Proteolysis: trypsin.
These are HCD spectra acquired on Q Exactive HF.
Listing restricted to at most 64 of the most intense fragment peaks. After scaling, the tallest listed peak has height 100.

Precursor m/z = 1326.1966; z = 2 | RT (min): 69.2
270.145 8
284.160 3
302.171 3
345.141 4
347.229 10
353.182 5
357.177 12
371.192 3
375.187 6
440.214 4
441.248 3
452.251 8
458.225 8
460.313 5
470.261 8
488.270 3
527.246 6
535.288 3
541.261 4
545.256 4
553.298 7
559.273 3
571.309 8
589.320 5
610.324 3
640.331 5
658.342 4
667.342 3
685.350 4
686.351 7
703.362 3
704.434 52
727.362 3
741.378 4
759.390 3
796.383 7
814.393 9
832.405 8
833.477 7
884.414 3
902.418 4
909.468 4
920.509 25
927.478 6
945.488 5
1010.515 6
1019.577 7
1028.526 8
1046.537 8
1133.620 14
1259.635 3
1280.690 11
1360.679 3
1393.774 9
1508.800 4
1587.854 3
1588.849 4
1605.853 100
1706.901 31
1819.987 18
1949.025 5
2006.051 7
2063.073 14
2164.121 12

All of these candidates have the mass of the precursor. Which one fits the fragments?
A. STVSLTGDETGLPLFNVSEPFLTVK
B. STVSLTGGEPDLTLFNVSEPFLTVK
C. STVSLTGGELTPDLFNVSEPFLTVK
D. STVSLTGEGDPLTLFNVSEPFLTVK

Selected: C, STVSLTGGELTPDLFNVSEPFLTVK. Matching the b and y ions to the spectrum gives 15 for A, 19 for B, 24 for C and 17 for D.

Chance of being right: 99%
Peak annotations: y3 at 347.229, y4 at 460.313, y6 at 704.434, y7 at 833.477, y8 at 920.509, y9 at 1019.577, y10 at 1133.620, y11 at 1280.690, y12 at 1393.774, y13 at 1508.800, y14 at 1605.853, y15 at 1706.901, y16 at 1819.987, y17 at 1949.025, y18 at 2006.051, y19 at 2063.073, y20 at 2164.121, b4 at 375.187, b5 at 488.270, b6 at 589.320, b8 at 703.362, b9 at 832.405, b10 at 945.488, b11 at 1046.537, y14-H2O at 1587.854, b3-H2O at 270.145, b4-H2O at 357.177, b5-H2O at 470.261, b6-H2O at 571.309, b8-H2O at 685.350, b9-H2O at 814.393, b10-H2O at 927.478, b11-H2O at 1028.526, int(SLT-H2O) at 284.160, int(SLT) at 302.171, int(TGGE) at 345.141, int(PDLFNV) at 686.351, y14-H2O M+1 at 1588.849